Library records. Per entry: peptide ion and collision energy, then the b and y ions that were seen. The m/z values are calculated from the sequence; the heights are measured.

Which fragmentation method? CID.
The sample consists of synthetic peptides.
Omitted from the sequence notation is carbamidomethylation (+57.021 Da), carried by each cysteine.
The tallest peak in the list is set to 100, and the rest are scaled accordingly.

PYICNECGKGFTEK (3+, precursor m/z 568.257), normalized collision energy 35
261.123 ... 13% <b2>;
262.639 ... 2% <y4(2+)>;
374.207 ... 4% <b3>;
377.203 ... 1% <y3>;
463.724 ... 8% <y8(2+)>;
524.271 ... 1% <y4>;
528.245 ... 2% <y9(2+)>;
534.238 ... 2% <b4>;
581.293 ... 7% <y5>;
585.266 ... 5% <y10(2+)>;
648.281 ... 2% <b5>;
665.282 ... 37% <y11(2+)>;
714.308 ... 3% <b12(2+)>;
721.824 ... 100% <y12(2+)>;
766.409 ... 4% <y7>;
777.324 ... 3% <b6>;
778.829 ... 3% <b13(2+)>;
803.355 ... 46% <y13(2+)>;
926.440 ... 3% <y8>;
1055.483 ... 1% <y9>;
1169.526 ... 2% <y10>

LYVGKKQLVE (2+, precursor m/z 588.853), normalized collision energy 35
247.129 ... 15% <y2>;
277.155 ... 87% <b2>;
360.213 ... 3% <y3>;
372.734 ... 3% <y6(2+)>;
376.223 ... 13% <b3>;
401.245 ... 11% <y7(2+)>;
409.250 ... 4% <b7(2+)>;
433.245 ... 5% <b4>;
450.779 ... 100% <y8(2+)>;
465.792 ... 8% <b8(2+)>;
488.271 ... 5% <y4>;
515.326 ... 100% <b9(2+)>;
532.311 ... 72% <y9(2+)>;
561.340 ... 5% <b5>;
616.366 ... 23% <y5>;
689.434 ... 8% <b6>;
744.461 ... 13% <y6>;
801.483 ... 87% <y7>;
817.493 ... 15% <b7>;
900.551 ... 84% <y8>;
930.577 ... 31% <b8>;
1029.646 ... 12% <b9>;
1063.615 ... 3% <y9>

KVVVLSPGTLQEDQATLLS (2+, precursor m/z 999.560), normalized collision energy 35
327.239 ... 3% <b3>;
426.307 ... 8% <b4>;
433.266 ... 2% <y4>;
441.276 ... 2% <b9(2+)>;
497.818 ... 4% <b10(2+)>;
504.303 ... 2% <y5>;
539.392 ... 39% <b5>;
626.424 ... 49% <b6>;
683.882 ... 1% <b13(2+)>;
723.476 ... 3% <b7>;
747.388 ... 3% <y7>;
780.498 ... 3% <b8>;
783.430 ... 3% <b15(2+)>;
833.954 ... 16% <b16(2+)>;
876.431 ... 16% <y8>;
881.545 ... 49% <b9>;
890.496 ... 47% <b17(2+)>;
947.038 ... 100% <b18(2+)>;
1117.573 ... 4% <y10>;
1122.688 ... 6% <b11>;
1251.731 ... 8% <b12>;
1275.643 ... 1% <y12>;
1366.758 ... 5% <b13>;
1372.695 ... 48% <y13>;
1459.728 ... 21% <y14>;
1494.816 ... 4% <b14>;
1565.853 ... 8% <b15>;
1572.812 ... 5% <y15>;
1666.901 ... 4% <b16>;
1671.880 ... 8% <y16>

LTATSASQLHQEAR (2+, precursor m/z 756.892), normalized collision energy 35
246.156 ... 9% <y2>;
375.199 ... 9% <y3>;
387.224 ... 16% <b4>;
484.749 ... 4% <y8(2+)>;
503.257 ... 28% <y4>;
545.293 ... 6% <b6>;
563.784 ... 100% <y10(2+)>;
614.307 ... 33% <y11(2+)>;
632.325 ... 1% <b7>;
634.318 ... 6% <b12(2+)>;
640.316 ... 63% <y5>;
649.826 ... 36% <y12(2+)>;
700.350 ... 15% <y13(2+)>;
873.468 ... 9% <b9>;
881.459 ... 16% <y7>;
968.491 ... 51% <y8>;
1010.527 ... 21% <b10>;
1039.528 ... 24% <y9>;
1126.560 ... 24% <y10>;
1138.585 ... 10% <b11>;
1227.608 ... 6% <y11>;
1267.628 ... 16% <b12>;
1298.645 ... 4% <y12>;
1338.665 ... 7% <b13>

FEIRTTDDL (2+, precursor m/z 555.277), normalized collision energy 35
247.129 ... 11% <y2>;
277.118 ... 47% <b2>;
362.156 ... 5% <y3>;
374.703 ... 2% <b6(2+)>;
390.202 ... 6% <b3>;
432.217 ... 3% <b7(2+)>;
463.203 ... 5% <y4>;
481.743 ... 4% <y8(2+)>;
489.730 ... 99% <b8(2+)>;
546.303 ... 100% <b4>;
564.251 ... 4% <y5>;
647.351 ... 6% <b5>;
720.352 ... 24% <y6>;
748.399 ... 17% <b6>;
833.436 ... 69% <y7>;
863.426 ... 25% <b7>;
962.479 ... 4% <y8>;
978.453 ... 24% <b8>

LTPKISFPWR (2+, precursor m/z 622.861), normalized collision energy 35
394.239 ... 5% <b7(2+)>;
458.251 ... 4% <y3>;
515.795 ... 100% <y8(2+)>;
535.805 ... 2% <b9(2+)>;
553.371 ... 3% <b5>;
566.319 ... 3% <y9(2+)>;
605.319 ... 12% <y4>;
640.403 ... 2% <b6>;
692.352 ... 10% <y5>;
787.471 ... 1% <b7>;
805.436 ... 13% <y6>;
933.531 ... 2% <y7>;
1030.583 ... 5% <y8>

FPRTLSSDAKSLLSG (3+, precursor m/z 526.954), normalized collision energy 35
163.071 ... 5% <y2>;
276.155 ... 1% <y3>;
351.700 ... 2% <b6(2+)>;
395.719 ... 2% <y8(2+)>;
439.235 ... 6% <y9(2+)>;
452.730 ... 7% <b8(2+)>;
476.271 ... 4% <y5>;
482.751 ... 1% <y10(2+)>;
488.248 ... 4% <b9(2+)>;
502.277 ... 32% <b4>;
552.296 ... 2% <b10(2+)>;
595.812 ... 2% <b11(2+)>;
604.366 ... 3% <y6>;
615.361 ... 2% <b5>;
652.354 ... 7% <b12(2+)>;
667.867 ... 1% <y13(2+)>;
675.404 ... 3% <y7>;
702.393 ... 3% <b6>;
708.896 ... 100% <b13(2+)>;
716.394 ... 2% <y14(2+)>;
752.412 ... 14% <b14(2+)>;
789.425 ... 1% <b7>;
790.430 ... 3% <y8>;
904.452 ... 1% <b8>

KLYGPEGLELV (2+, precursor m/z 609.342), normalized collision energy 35
231.170 ... 25% <y2>;
242.186 ... 4% <b2>;
360.213 ... 5% <y3>;
405.250 ... 12% <b3>;
429.740 ... 2% <b8(2+)>;
462.271 ... 7% <b4>;
473.297 ... 3% <y4>;
494.261 ... 20% <b9(2+)>;
530.318 ... 7% <y5>;
550.803 ... 100% <b10(2+)>;
559.324 ... 5% <b5>;
659.361 ... 1% <y6>;
688.366 ... 12% <b6>;
745.388 ... 4% <b7>;
756.414 ... 5% <y7>;
813.435 ... 18% <y8>;
858.472 ... 25% <b8>;
976.499 ... 8% <y9>;
987.515 ... 81% <b9>;
1100.599 ... 17% <b10>

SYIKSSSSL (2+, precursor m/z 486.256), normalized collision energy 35
219.134 ... 5% <y2>;
251.103 ... 43% <b2>;
306.166 ... 3% <y3>;
361.208 ... 4% <y7(2+)>;
364.187 ... 19% <b3>;
393.198 ... 2% <y4>;
420.709 ... 9% <b8(2+)>;
442.740 ... 4% <y8(2+)>;
579.314 ... 2% <b5>;
608.325 ... 46% <y6>;
666.346 ... 6% <b6>;
721.409 ... 100% <y7>;
753.378 ... 6% <b7>;
840.410 ... 18% <b8>

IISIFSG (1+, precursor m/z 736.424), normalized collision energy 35
227.175 ... 7% <b2>;
310.140 ... 17% <y3>;
314.207 ... 12% <b3>;
423.224 ... 10% <y4>;
427.292 ... 26% <b4>;
510.256 ... 32% <y5>;
574.360 ... 100% <b5>;
623.340 ... 2% <y6>;
661.392 ... 54% <b6>

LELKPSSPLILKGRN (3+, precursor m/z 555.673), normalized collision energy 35
237.643 ... 1% <y4(2+)>;
242.660 ... 13% <b4(2+)>;
243.134 ... 19% <b2>;
294.185 ... 4% <y5(2+)>;
346.183 ... 15% <y3>;
350.727 ... 2% <y6(2+)>;
356.218 ... 7% <b3>;
426.745 ... 5% <b8(2+)>;
455.795 ... 6% <y8(2+)>;
474.278 ... 19% <y4>;
483.287 ... 5% <b9(2+)>;
484.313 ... 4% <b4>;
499.311 ... 5% <y9(2+)>;
539.829 ... 2% <b10(2+)>;
542.827 ... 1% <y10(2+)>;
587.362 ... 20% <y5>;
591.354 ... 100% <y11(2+)>;
596.371 ... 4% <b11(2+)>;
655.401 ... 15% <y12(2+)>;
660.419 ... 5% <b12(2+)>;
700.446 ... 8% <y6>;
711.943 ... 24% <y13(2+)>;
755.430 ... 4% <b7>;
766.980 ... 26% <b14(2+)>;
776.464 ... 2% <y14(2+)>;
910.583 ... 4% <y8>;
965.567 ... 11% <b9>;
1078.651 ... 6% <b10>;
1181.700 ... 1% <y11>;
1191.735 ... 4% <b11>

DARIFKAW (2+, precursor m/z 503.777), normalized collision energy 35
187.071 ... 1% <b2>;
205.097 ... 18% <y1>;
276.134 ... 18% <y2>;
343.172 ... 2% <b3>;
366.214 ... 2% <b6(2+)>;
401.732 ... 34% <b7(2+)>;
404.229 ... 4% <y3>;
410.745 ... 8% <y6(2+)>;
446.264 ... 100% <y7(2+)>;
456.257 ... 3% <b4>;
551.298 ... 2% <y4>;
603.325 ... 9% <b5>;
664.382 ... 2% <y5>;
731.420 ... 39% <b6>;
802.457 ... 23% <b7>;
820.483 ... 3% <y6>

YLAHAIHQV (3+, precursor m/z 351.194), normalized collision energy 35
243.129 ... 7% <b4(2+)>;
246.145 ... 2% <y2>;
277.155 ... 12% <b2>;
278.648 ... 2% <b5(2+)>;
284.166 ... 3% <y5(2+)>;
388.214 ... 100% <y7(2+)>;
403.719 ... 6% <b7(2+)>;
444.756 ... 56% <y8(2+)>;
467.748 ... 5% <b8(2+)>;
485.251 ... 2% <b4>;
496.288 ... 2% <y4>;
567.325 ... 4% <y5>

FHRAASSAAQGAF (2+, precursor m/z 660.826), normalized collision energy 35
285.135 ... 4% <b2>;
379.191 ... 5% <b7(2+)>;
414.709 ... 8% <b8(2+)>;
422.203 ... 2% <y4>;
441.236 ... 4% <b3>;
450.228 ... 6% <b9(2+)>;
493.241 ... 1% <y5>;
514.257 ... 43% <b10(2+)>;
542.768 ... 42% <b11(2+)>;
564.278 ... 25% <y6>;
578.286 ... 100% <b12(2+)>;
583.310 ... 4% <b5>;
587.292 ... 9% <y12(2+)>;
651.310 ... 20% <y7>;
670.342 ... 3% <b6>;
757.374 ... 6% <b7>;
828.411 ... 3% <b8>;
899.448 ... 9% <b9>;
1027.507 ... 7% <b10>;
1036.517 ... 2% <y11>